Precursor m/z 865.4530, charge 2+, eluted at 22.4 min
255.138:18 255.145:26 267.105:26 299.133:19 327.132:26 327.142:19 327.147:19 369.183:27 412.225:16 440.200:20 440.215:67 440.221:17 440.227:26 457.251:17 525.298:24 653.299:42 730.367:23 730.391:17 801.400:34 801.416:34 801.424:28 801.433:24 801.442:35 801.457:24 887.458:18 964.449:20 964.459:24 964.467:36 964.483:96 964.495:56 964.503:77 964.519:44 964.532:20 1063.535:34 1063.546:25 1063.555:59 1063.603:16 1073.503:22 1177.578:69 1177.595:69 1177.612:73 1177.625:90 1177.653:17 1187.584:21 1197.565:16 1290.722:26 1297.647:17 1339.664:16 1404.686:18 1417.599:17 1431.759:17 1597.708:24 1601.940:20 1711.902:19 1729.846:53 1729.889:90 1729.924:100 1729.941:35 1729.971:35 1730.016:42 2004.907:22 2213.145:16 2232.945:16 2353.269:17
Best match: LPDNINVYATTAANPR - near certain
Monoisotopic mass: 1728.8795 Da; Mass error: +6.9 ppm; Backbone bonds with an ion: 7 of 15; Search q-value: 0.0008; Protein: Legumain (LGMN, Q99538); Residues whose order the peaks leave open: L1-N4, T10-A12, A13-R16
Peak annotations: 964.483 y9, 1729.889 precursor, 1177.595 y11, 440.215 b4, 1063.555 y10, 801.424 y8, 369.183 y3-17, 440.227 y4-17, 327.132 internal PDN, 255.145 y2-17, 457.251 y4, 730.391 y7, 412.225 a4

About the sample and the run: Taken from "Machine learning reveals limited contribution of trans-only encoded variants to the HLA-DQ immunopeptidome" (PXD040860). Species sampled: Homo sapiens. HLA-DQ affinity purification with SPVL3 antibody from cell pellets, acid elution, offline C18 RP-HPLC fractionation at pH 2 (2-min fractions), with iRT peptides added; nanoLC C18 gradient, TripleTOF 5600, positive mode IDA with CID. Undigested sample; no protease applied. Instrument used: TripleTOF 5600.